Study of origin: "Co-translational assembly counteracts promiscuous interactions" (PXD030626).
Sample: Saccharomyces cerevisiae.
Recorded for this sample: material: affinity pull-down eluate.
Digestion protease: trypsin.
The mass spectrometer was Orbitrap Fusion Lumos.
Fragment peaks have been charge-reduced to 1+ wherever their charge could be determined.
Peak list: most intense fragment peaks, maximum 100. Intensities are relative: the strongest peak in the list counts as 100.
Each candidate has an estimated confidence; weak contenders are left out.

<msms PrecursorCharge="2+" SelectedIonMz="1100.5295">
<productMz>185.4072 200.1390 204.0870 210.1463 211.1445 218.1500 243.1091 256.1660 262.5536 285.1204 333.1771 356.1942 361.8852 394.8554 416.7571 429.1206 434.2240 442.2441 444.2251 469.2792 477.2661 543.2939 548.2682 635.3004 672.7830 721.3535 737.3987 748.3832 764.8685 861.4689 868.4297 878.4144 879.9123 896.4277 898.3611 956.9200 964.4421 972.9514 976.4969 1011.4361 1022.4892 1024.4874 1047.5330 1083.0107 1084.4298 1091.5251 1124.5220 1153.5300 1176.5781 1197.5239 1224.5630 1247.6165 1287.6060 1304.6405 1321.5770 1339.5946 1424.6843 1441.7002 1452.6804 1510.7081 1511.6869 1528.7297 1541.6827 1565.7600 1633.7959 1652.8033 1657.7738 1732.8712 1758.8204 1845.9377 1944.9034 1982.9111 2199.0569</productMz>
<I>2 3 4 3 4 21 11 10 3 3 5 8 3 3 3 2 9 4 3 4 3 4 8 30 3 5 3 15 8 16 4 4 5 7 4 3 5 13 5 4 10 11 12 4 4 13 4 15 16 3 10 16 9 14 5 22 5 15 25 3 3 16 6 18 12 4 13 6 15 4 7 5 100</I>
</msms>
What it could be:
* GVVWTESHQEADLLSNTDAK, probability 99%
Modifications: none
Molecular formula: C94H146N26O35
Error: +0.0 ppm
Bond coverage: 17 of 19
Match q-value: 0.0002
From protein: Probable metalloprotease ARX1 (ARX1, Q03862)
Position in protein: 266-285
Organism: Saccharomyces cerevisiae
Observed mass: 2199.044 Da
Order not shown by the fragments: G1-V2, A19-K20
What each peak is:
218.15,y2
333.18,y3
434.22,y4
548.27,y5
635.30,y6
748.38,y7
861.47,y8
976.50,y9
1047.53,y10
1176.58,y11
1304.64,y12
1441.70,y13
721.35,y13(2+)
1528.73,y14
764.87,y14(2+)
1657.77,y15
1758.82,y16
879.91,y16(2+)
1944.90,y17
972.95,y17(2+)
1022.49,y18(2+)
256.17,b3
442.24,b4
543.29,b5
896.43,b8
1024.49,b9
1153.53,b10
1224.56,b11
1339.59,b12
1452.68,b13
1565.76,b14
1652.80,b15
1982.91,b18
200.14,y2-H2O
1287.61,y12-NH3
1510.71,y14-H2O
964.44,y17-NH3(2+)
878.41,b8-H2O
1321.58,b12-H2O
868.43,a8
1424.68,a13
1091.53,p-H2O(2+)